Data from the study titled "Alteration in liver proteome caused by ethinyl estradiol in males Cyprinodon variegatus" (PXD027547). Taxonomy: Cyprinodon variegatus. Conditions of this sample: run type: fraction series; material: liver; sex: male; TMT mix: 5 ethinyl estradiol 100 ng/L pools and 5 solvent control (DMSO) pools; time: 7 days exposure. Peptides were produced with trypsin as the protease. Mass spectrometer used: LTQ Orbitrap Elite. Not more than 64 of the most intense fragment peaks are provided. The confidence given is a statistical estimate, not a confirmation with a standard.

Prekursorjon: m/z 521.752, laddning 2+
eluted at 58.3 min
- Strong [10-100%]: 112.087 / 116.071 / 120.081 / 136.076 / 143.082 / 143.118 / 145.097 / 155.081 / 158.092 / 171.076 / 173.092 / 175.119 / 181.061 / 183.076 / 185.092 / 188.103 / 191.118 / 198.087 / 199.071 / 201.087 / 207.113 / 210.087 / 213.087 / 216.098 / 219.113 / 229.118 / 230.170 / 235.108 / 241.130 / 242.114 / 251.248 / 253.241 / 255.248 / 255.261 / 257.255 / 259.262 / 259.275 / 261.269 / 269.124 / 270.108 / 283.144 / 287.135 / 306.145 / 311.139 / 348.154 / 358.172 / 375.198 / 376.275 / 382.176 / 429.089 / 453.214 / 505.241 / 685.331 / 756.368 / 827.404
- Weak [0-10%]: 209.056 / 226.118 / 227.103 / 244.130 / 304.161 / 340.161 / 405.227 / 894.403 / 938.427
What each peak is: {"112.087": "imm. R-NH3", "120.081": "imm. F", "136.076": "imm. Y", "143.082": "internal AA", "145.097": "internal TA-CO", "155.081": "internal TA-H2O", "158.092": "y1-NH3", "173.092": "internal TA", "175.119": "y1", "183.076": "internal AE-H2O", "188.103": "a2", "191.118": "internal FA-CO", "198.087": "b2-H2O", "199.071": "b2-NH3", "201.087": "internal AE", "207.113": "internal AY-CO", "216.098": "b2", "219.113": "internal FA", "226.118": "internal TAA-H2O", "235.108": "internal AY", "244.130": "internal TAA", "269.124": "b3-H2O", "270.108": "b3-NH3", "283.144": "internal YF-CO", "287.135": "b3", "304.161": "y2", "306.145": "internal AAY", "311.139": "internal YF", "340.161": "b4-H2O", "348.154": "internal FAE", "358.172": "b4", "375.198": "y3", "382.176": "internal AYF", "453.214": "internal AAYF", "505.241": "y4-NH3", "685.331": "y5", "756.368": "y6", "827.404": "y7"}
Proposed peptides: {"NTAAYFAER": "99%"}
Chemical formula: C46H67N13O15; Share of listed intensity explained: 74%; From protein: Annexin (A0A3Q2DJ31); Position in protein: 428-436; Taxon: Cyprinodon variegatus; Measured neutral mass: 1041.489 Da; Residues the ladder does not order: N1-T2, Y5-F6